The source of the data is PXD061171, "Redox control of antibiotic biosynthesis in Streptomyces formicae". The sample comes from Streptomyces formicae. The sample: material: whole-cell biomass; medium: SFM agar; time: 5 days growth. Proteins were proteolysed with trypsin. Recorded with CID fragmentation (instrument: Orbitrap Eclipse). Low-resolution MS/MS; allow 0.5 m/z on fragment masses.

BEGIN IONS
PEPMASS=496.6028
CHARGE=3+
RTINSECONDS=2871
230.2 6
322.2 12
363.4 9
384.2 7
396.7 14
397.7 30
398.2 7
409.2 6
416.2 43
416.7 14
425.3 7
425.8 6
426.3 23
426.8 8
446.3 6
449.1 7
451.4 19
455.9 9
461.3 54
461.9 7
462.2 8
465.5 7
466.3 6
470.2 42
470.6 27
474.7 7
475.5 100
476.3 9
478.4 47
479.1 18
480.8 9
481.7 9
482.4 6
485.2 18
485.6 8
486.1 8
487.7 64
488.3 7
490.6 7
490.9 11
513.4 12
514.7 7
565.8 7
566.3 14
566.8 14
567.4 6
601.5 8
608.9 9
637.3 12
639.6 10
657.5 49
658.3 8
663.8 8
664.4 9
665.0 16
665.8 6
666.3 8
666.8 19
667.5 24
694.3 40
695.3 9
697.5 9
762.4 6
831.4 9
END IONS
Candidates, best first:
1) (tmtpro)-GVPVHGIDM(ox)SR (almost certain, 99%)
Modified residues: a TMTpro tag on the N-terminus and oxidation on M9
Precursor error: -1.4 ppm
Bonds covered: 5 of 10
Protein: Methyltransferase SCO0408 (KY5_0275, A0A291Q193)
Protein's organism: Streptomyces formicae
Precursor neutral mass: 1486.787 Da
Interpreted peaks: 397.7 b5(2+) | 409.2 y3 | 416.2 y7(2+) | 426.3 b6(2+) | 461.3 b2 | 490.9 precursor-H2O(3+) | 637.3 y5 | 657.5 b4 or b10(2+) | 694.3 y6 | 695.3 y6 isotope | 831.4 y7